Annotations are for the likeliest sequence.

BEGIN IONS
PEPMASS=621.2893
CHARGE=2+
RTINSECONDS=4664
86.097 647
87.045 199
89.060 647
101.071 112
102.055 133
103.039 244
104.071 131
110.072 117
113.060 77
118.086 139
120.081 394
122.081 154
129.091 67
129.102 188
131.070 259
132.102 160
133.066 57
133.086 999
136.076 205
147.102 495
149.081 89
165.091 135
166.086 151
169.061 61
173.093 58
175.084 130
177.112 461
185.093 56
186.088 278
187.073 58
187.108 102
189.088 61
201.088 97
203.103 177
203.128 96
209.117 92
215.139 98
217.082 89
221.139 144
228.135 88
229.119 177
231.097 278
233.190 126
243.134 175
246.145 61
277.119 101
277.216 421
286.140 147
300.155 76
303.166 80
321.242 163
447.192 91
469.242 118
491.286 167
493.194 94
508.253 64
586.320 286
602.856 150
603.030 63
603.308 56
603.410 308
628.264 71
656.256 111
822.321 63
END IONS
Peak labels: {"Q immonium": 101.071, "E immonium": 102.055, "y1": 118.086, "F immonium": 120.081, "Y immonium": 136.076, "a2": 203.103, "y2-H2O": 228.135, "y2-NH3": 229.119, "b2": 231.097, "y2": 246.145, "y3-NH3": 286.140, "y3": 303.166, "b4": 493.194, "y6": 586.320, "a5": 628.264, "b5": 656.256}
What it could be:
- TEFDYPSVGQV (confidence 0.99)
Chemical formula: C56H80N12O20 | Theoretical neutral mass: 1240.5612 Da | Share of listed intensity explained: 22% | Bond coverage: 6 of 10 | Protein: Integrin beta-7 (ITGB7, P26010) | Organism: Homo sapiens | Observed mass: 1240.564 Da

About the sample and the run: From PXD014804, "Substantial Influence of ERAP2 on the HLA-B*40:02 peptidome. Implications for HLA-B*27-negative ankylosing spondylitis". The sample comes from Homo sapiens. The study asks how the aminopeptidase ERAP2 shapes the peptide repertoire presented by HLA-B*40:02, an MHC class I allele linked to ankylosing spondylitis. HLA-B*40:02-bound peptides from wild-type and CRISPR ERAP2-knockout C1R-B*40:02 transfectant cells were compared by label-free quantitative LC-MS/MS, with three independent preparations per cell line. Data were acquired on peptides that had not been treated with a protease. Instrument: Q Exactive; fragmentation: HCD.